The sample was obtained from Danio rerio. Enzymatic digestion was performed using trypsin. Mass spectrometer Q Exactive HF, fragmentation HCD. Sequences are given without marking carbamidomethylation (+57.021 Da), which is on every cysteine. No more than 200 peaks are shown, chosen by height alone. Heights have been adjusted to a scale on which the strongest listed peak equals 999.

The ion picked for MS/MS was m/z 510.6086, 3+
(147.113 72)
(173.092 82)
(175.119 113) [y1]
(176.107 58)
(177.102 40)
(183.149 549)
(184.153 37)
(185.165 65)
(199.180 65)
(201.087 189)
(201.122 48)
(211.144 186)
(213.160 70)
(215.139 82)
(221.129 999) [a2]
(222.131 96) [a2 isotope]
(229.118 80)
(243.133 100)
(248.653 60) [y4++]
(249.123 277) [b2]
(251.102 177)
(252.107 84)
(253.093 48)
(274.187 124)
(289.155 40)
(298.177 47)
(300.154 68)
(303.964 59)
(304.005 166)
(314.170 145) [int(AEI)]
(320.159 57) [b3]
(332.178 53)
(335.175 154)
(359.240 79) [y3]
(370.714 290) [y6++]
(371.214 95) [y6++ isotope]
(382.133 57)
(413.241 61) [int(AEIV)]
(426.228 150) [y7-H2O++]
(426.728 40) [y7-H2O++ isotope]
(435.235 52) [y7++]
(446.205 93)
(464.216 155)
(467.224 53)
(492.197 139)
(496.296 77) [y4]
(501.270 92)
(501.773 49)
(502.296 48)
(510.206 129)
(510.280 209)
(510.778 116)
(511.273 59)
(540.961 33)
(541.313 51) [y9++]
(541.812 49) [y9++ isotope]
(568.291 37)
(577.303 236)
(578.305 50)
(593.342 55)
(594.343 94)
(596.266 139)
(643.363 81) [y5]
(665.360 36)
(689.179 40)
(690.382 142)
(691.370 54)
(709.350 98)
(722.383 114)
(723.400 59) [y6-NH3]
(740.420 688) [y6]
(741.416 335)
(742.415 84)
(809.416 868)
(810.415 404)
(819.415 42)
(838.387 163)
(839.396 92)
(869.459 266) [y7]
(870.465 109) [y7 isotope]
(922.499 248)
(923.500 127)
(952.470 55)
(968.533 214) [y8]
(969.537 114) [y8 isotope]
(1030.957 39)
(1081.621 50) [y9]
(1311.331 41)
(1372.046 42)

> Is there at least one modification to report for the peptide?
No, none.

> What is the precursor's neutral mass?
Taking the proton mass 1.00728 off the m/z and then multiplying by 3 gives 1528.804 Da.

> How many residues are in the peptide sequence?
13 amino acid residues.

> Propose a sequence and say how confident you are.
TFAEIVEPFHAIR (99%)
Likely also present: TLHDELEIIEGMK (3+, m/z 509.93): y1 147.113, b2 215.139, y3 335.175, y4 464.216, b4 467.224, y5 577.303, b5 596.266, y6 690.382, b6 709.350